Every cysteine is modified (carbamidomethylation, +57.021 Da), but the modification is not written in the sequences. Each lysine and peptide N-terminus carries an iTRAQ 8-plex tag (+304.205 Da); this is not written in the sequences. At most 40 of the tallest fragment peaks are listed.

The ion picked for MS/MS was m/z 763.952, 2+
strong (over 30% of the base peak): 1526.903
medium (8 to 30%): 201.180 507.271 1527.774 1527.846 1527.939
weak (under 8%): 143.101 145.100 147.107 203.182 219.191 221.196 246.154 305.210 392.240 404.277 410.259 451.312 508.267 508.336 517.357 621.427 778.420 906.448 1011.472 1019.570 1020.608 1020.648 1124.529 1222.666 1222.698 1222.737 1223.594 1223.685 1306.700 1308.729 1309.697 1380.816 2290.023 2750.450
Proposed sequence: SN[+0.9840]SLAQLGK, almost certain
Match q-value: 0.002; Neutral mass: 1525.889 Da; Stretches of unproven order: S3-A5
Fragment assignments: 451.31 = y1, 508.34 = y2, 621.43 = y3, 1020.65 = y7, 392.24 = b1, 507.27 = b2, 778.42 = b5, 1019.57 = b7, 1526.90 = prec, 305.21 = whole tag

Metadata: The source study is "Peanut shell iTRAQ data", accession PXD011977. The sample was obtained from Arachis hypogaea. Conditions of this sample: run type: fraction series; material: shell; extract: high-pH reversed-phase peptide fraction; itraq channels: mixed treatment conditions. The proteins had been digested by trypsin. What were the spectra measured on? TripleTOF 5600.